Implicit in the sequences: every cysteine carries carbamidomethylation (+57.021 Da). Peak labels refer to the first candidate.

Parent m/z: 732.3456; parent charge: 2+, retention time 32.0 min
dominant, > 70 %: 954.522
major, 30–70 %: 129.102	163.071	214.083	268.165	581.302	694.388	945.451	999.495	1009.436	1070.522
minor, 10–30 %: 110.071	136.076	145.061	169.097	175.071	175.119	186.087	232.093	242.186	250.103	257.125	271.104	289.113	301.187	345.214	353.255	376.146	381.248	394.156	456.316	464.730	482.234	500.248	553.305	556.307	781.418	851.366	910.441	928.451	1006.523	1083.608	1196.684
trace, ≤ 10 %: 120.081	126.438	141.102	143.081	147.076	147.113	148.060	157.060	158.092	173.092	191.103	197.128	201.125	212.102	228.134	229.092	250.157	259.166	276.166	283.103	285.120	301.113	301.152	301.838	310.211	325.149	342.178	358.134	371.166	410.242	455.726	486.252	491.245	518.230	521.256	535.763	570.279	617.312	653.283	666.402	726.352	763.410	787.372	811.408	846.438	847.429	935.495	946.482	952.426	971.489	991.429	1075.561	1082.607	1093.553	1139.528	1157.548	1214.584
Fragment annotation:
y2 163.071
y3 250.103
y5 394.156
b5 482.234
b6 581.302
b7 694.388
b8 781.418
b9 928.451
b9(2+) 464.730
b10 999.495
b10(2+) 500.248
b11 1070.522
b11(2+) 535.763
b12 1157.548
b13 1214.584
y2-H2O 145.061
y3-H2O 232.093
y4-H2O 289.113
y5-H2O 376.146
b8-H2O 763.410
b9-H2O 910.441
b9-H2O(2+) 455.726
b10-CH4SO 935.495
b10-H2O(2+) 491.245
b11-CH4SO 1006.523
b12-CH4SO 1093.553
b12-H2O(2+) 570.279
a6 553.305
a10 971.489
imm(H) 110.071
Peptide call: STGVHVLSM[+15.9949]AASGSSG
Reliability: 0.99
Share of listed intensity explained: 39%; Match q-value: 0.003; Source protein: Fruit body lectin homologue (tap1, Q50IV4); Taxon: Sordaria macrospora; Precursor neutral mass: 1462.677 Da; Peptide ends: one end was not made by the enzyme; Residues the ladder does not order: S1-H5, S15-G16

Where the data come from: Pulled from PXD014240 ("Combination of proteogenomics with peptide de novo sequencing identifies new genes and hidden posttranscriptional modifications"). Species sampled: Sordaria macrospora. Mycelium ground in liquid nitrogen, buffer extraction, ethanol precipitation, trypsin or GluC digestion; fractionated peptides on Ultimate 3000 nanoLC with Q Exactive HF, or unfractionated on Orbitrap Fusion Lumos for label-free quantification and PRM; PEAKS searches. Experimental condition: strain: R19027 (wild type); genotype: wild type; genome: PRJNA391581; material: mycelium; time: 7 days; medium: BMM liquid medium; method: trypsin digestion, pH 8. Protease used: trypsin.